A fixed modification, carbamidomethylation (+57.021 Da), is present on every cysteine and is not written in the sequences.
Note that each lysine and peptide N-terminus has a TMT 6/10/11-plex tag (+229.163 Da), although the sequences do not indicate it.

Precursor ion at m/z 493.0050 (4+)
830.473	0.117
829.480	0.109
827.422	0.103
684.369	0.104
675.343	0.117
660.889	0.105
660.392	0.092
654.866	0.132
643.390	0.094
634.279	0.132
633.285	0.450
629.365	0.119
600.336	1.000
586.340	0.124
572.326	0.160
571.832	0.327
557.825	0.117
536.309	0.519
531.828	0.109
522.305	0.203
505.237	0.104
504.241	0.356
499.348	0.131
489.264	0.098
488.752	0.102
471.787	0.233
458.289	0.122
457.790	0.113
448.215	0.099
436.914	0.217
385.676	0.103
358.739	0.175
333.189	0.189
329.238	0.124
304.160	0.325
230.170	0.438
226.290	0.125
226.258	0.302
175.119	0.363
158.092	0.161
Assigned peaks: y1 +R (175.119) | y2 +E (304.160) | y4 +AE (504.241) | y5 +E (633.285) | y6(2+) +H (385.676) | b2(2+) +EK (358.739) | b4(2+) +PE (471.787) | b5(2+) +E (536.309) | b6(2+) +A (571.832) | b7(2+) +G (600.336) | b9(3+) +HE (489.264) | y1-NH3 (158.092) | precursor-NH3(4+) (488.752) | tag ion (230.170)
Peptide candidates:
  EKPEEAGHEAEER: 0.99
Modifications: only the fixed ones
Formula: C77[13C]8H135N21[15N]2O30
Calculated monoisotopic mass: 1967.9954 Da
Precursor error: -2.3 ppm
Bond coverage: 9 of 12
Observed mass: 1967.991 Da

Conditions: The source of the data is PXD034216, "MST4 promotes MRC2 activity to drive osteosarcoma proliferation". Derived from Homo sapiens. The sample: strain: SaOS-2; material: osteosarcoma cells; tmt mix: MST4 overexpression and empty vector control, three replicates each. Cleaved with trypsin. Mass spectrometer Orbitrap Fusion, fragmentation HCD.